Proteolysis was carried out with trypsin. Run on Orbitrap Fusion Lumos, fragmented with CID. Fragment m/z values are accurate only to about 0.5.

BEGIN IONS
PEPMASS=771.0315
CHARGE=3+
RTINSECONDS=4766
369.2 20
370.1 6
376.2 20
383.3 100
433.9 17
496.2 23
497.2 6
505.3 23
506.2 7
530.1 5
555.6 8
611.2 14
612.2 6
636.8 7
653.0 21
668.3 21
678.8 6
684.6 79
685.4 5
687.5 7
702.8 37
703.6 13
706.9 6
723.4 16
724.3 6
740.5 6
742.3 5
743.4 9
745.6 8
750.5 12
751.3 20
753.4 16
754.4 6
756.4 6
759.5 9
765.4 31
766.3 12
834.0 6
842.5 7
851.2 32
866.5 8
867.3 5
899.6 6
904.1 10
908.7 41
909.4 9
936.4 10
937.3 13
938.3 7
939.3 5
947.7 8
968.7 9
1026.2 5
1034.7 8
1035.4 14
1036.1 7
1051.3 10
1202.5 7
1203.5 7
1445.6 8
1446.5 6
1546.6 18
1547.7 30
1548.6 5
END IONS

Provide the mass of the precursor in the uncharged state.
2310.073 Da, i.e. (m/z − 1.00728) × 3.

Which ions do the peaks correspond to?
a4 (369.2), y1 (376.2), y4++ (383.3), y5++ (433.9), b5 (496.2), b5 13C (497.2), y2 (505.3), y2 13C (506.2), y7++ (555.6), b6 (611.2), b6 13C (612.2), y8++ (636.8), y3 (668.3), y9++ (687.5), b13++ (723.4), y4 (765.4), y4 13C (766.3), y12++ (851.2), y5 (866.5), y5 13C (867.3), b16++ (904.1), y13++ (908.7), b17++ (968.7), y16++ (1035.4), b11 (1202.5), b13 (1445.6), b13 13C (1446.5), b14 (1546.6)

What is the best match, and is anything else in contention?
IEPGVDPDDTYNETPYEK[TMT6plex] - 0.99

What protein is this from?
Aminopeptidase B (RNPEP, Q9H4A4), residues 399 to 416.